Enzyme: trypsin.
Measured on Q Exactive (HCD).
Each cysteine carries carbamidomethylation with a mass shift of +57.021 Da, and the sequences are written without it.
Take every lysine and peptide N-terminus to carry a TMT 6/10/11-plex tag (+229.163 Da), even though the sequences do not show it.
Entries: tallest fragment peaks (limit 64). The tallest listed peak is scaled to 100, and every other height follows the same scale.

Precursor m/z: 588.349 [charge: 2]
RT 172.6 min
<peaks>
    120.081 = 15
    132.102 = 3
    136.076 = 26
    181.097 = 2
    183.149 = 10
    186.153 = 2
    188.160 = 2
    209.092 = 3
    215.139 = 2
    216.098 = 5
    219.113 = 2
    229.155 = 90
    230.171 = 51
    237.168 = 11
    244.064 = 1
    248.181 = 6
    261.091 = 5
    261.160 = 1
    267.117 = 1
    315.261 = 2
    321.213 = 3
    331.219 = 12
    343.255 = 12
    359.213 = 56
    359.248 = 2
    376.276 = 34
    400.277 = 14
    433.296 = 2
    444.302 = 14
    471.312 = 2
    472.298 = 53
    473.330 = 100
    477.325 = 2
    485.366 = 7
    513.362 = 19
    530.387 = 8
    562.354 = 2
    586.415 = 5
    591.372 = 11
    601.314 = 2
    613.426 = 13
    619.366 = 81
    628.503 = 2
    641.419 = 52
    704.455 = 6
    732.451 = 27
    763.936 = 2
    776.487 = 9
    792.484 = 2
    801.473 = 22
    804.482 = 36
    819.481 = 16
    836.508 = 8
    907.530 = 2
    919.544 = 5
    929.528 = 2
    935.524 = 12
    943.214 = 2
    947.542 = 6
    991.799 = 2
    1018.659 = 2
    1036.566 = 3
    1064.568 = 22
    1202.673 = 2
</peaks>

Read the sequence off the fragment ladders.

The precursor ion (m/z 588.349, charge 2+) has a neutral mass of 1174.683 Da.

The b-ion series, read from the N-terminus, with a start of 1.007 (one proton):
b1 359.213: +358.206 = E with the terminal +229.16
b2 472.298: +113.085 = L/I
b3 619.366: +147.068 = F
b4 732.451: +113.085 = L/I
b5 819.481: +87.030 = S
b6 947.542: +128.061 = Q
Interval from the last b ion to the full peptide (MH+ less H2O): 210.14 = a gap that fits L/I + P (order open)

What the steps support is ELFLSQ[210.14]; they leave the rest open. Leu and Ile weigh the same, so both are written L.

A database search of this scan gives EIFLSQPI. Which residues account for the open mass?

210.14 = PI (calculated 210.137)
The peptide's calculated mass is 1174.680 Da.

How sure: firm, 99%
Fragment annotation:
229.16  y2
619.37  b3
359.21  b1
472.30  b2
230.17  tag ion
732.45  b4
801.47  b5-H2O
819.48  b5
120.08  imm. F
444.30  a2
331.22  a1
591.37  a3
704.46  a4
947.54  b6
216.10  SQ internal
919.54  a6
132.10  y1
929.53  b6-H2O
261.16  IF internal